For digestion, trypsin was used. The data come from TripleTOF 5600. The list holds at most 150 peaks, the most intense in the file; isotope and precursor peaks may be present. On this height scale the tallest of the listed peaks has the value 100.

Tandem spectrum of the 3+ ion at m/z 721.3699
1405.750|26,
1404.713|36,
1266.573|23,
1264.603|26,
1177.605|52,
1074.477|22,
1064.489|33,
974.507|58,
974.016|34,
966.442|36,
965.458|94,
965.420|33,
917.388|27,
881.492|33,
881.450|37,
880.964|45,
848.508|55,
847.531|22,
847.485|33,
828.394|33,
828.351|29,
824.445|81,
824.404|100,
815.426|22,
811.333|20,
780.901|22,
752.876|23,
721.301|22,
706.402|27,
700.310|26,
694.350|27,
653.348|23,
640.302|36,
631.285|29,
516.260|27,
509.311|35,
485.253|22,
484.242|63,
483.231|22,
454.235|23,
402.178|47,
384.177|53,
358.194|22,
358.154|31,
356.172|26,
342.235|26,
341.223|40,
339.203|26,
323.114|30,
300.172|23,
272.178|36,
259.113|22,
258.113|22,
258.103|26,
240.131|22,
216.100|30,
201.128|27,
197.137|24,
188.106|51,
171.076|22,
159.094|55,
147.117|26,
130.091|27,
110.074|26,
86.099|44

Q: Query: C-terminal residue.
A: Residue: lysine (K).

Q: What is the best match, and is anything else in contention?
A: NTWLSGVNLLVHQTDSSYK
Chance of being right: 99%

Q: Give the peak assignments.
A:
484.24: y4
700.31: y6
965.42: y8
1064.49: y9
1177.61: y10
1404.71: y12
780.90: y14++
880.96: y16++
974.02: y17++
216.10: b2
402.18: b3
811.33: y7-NH3
694.35: y12-NH3++
815.43: y15-H2O++
188.11: a2
86.10: imm L/I
110.07: imm H
159.09: imm W

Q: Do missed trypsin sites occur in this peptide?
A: Missed cleavages: none.

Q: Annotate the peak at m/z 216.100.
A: m/z 216.100 corresponds to b2, i.e. the first 2 residues (NT), charge 1+.

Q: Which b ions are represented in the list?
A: b2 and b3.